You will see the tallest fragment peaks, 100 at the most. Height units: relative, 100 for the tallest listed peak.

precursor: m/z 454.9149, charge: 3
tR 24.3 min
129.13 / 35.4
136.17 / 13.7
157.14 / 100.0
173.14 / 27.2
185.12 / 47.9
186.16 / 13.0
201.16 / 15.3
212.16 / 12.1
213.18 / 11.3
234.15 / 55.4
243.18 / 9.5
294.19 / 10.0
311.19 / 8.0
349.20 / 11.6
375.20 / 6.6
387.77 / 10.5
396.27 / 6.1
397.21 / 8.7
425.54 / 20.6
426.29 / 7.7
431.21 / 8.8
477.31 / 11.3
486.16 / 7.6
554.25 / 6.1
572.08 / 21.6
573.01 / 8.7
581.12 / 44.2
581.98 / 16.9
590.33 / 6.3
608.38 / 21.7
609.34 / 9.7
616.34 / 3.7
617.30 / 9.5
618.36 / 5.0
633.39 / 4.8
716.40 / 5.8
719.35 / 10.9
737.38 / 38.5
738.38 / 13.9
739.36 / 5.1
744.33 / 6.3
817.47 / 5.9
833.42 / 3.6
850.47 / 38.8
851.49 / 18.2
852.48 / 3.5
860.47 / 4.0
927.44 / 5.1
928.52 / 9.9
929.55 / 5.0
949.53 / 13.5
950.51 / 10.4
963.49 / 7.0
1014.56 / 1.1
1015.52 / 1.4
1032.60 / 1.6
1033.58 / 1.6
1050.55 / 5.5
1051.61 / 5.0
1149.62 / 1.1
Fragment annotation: 234.15 (y2+ +SK); 349.20 (y3+ +D); 477.31 (y4+ +K); 737.38 (y6+ +EM); 850.47 (y7+ +I); 949.53 (y8+ +V); 1050.55 (y9+ +T); 431.21 (y11+++ +LQ); 185.12 (b2+ +AL); 1014.56 (b9+); 129.13 (y1-H2O+); 719.35 (y6-H2O+); 833.42 (y7-NH3+); 396.27 (b4-H2O+); 397.21 (b4-NH3+); 157.14 (a2+); 608.38 (y5+ or b6-H2O+); 738.38 (y6+ 13C); 851.49 (y7+ 13C); 950.51 (y8+ 13C)
ID: ALQTVIEMKDSK
Certainty: 99%
Molecular formula: C58H103N15O20S
Monoisotopic mass: 1361.7225 Da
Explained intensity: 55%
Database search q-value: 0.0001
From protein: ELKS/Rab6-interacting/CAST family member 1 (Erc1, Q99MI1)
Protein's organism: Mus musculus
Observed mass: 1361.723 Da

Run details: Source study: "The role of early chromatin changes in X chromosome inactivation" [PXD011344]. The biological source of the sample is Mus musculus. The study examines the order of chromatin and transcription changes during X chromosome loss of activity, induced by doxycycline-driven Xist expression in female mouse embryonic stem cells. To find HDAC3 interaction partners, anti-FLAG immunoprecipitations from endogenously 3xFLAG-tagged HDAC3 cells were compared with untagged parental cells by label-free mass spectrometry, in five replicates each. Sample conditions: strain: TX1072 female embryonic stem cell line or derived clone; material: embryonic stem cell nuclear extract; extract: anti-FLAG immunoprecipitation, on-bead digest. The digest was prepared with trypsin. Fragmentation: HCD; instrument: Orbitrap Fusion. Fragments were measured at unit resolution, so match them within 0.5 m/z.